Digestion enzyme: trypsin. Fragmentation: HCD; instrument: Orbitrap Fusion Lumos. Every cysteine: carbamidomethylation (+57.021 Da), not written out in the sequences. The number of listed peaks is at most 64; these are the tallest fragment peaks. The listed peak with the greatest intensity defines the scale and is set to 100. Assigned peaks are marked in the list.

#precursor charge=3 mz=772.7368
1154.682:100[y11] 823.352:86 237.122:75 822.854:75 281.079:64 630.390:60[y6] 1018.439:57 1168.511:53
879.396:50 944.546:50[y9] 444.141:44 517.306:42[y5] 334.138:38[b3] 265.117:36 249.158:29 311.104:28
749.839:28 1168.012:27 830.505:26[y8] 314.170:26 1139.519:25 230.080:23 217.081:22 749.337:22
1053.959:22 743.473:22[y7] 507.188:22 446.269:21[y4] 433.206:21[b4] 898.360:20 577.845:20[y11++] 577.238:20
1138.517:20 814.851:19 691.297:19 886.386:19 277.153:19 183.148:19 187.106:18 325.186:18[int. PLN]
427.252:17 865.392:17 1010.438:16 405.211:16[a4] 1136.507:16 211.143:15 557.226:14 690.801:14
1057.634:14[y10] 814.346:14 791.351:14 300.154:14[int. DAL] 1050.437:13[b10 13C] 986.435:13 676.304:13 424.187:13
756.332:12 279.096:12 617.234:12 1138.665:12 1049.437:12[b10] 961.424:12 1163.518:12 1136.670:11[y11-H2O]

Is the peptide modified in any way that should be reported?
No, none to report.

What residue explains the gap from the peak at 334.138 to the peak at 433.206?
A difference of 99.068 is observed; it matches valine (V), residue mass 99.068.

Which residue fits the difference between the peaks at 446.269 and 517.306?
Delta = 71.037; match: alanine (A) (residue mass 71.037).

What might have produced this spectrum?
AFDVLSDDDALPLNSLLAAISR
Probability correct: 0.99
Alternative assignments: n/a

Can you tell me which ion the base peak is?
m/z 1154.682 is due to y11, that is, the last 11 residues (PLNSLLAAISR), charge 1+.